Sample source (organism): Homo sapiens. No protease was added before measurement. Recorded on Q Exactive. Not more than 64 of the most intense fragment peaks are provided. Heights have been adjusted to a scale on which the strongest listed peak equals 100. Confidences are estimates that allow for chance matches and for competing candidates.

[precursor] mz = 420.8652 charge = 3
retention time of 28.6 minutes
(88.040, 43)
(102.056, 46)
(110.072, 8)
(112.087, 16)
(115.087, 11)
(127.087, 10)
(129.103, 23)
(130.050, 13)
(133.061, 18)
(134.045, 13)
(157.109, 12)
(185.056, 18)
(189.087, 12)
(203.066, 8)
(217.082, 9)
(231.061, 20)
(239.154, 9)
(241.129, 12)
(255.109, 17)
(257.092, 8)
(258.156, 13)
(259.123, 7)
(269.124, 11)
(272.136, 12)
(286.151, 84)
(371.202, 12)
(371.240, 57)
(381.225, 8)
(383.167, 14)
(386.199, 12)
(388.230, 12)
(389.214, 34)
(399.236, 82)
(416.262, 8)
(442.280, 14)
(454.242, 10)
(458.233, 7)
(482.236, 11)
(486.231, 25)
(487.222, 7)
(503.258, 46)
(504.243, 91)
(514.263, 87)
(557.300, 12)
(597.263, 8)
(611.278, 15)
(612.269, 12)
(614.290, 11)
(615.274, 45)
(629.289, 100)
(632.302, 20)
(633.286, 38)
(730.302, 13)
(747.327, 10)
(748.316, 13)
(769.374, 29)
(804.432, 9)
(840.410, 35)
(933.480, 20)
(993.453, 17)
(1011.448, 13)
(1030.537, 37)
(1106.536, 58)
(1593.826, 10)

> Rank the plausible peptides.
RELDNEDRVD (very strong)

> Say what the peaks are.
504.243 y4, 514.263 b4, 286.151 b2, 399.236 b3, 371.240 a3, 102.056 imm(E), 615.274 y5-H2O, 88.040 imm(D), 633.286 y5, 389.214 y3, 486.231 y4-H2O, 112.087 imm(R-NH3), 611.278 b5-NH3, 730.302 y6-NH3, 134.045 y1, 1011.448 b8-NH3, 258.156 a2, 371.202 y3-H2O, 272.136 internal DR, 269.124 b2-NH3, 747.327 y6, 381.225 b3-H2O

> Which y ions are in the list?
y1, y3, y4, y5 and y6.